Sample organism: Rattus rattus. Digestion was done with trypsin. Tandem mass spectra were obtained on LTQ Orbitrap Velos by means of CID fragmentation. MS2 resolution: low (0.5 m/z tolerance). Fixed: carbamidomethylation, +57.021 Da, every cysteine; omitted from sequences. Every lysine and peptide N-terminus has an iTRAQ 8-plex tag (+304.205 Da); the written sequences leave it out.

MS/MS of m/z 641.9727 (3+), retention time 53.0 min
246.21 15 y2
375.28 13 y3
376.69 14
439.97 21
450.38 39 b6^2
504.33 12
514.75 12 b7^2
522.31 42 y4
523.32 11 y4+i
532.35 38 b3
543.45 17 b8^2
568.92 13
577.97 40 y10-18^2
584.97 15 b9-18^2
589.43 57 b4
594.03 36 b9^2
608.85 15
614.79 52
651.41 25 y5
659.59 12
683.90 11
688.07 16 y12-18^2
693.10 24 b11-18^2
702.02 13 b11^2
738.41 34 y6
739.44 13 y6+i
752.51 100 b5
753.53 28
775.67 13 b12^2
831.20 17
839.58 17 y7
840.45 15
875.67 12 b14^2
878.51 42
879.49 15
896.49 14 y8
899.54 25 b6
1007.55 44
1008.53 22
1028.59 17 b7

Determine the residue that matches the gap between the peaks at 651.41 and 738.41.
For a gap of 87.00, the match is serine (S), with residue mass 87.03.

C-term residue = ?
Residue: arginine (R).

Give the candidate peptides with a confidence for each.
GGLGYM[Oxidation]EGTSEFEAR 0.99

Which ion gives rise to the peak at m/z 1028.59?
At m/z 1028.59 the ion is b7, which denotes the first 7 residues (GGLGYME), charge 1+.

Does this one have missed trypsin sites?
It has none.

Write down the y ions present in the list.
y2, y3, y4, y5, y6, y7 and y8.

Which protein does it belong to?
Tyrosine-protein kinase BAZ1B (Baz1b, A6J0E2, Rattus norvegicus), residues 1066 to 1080.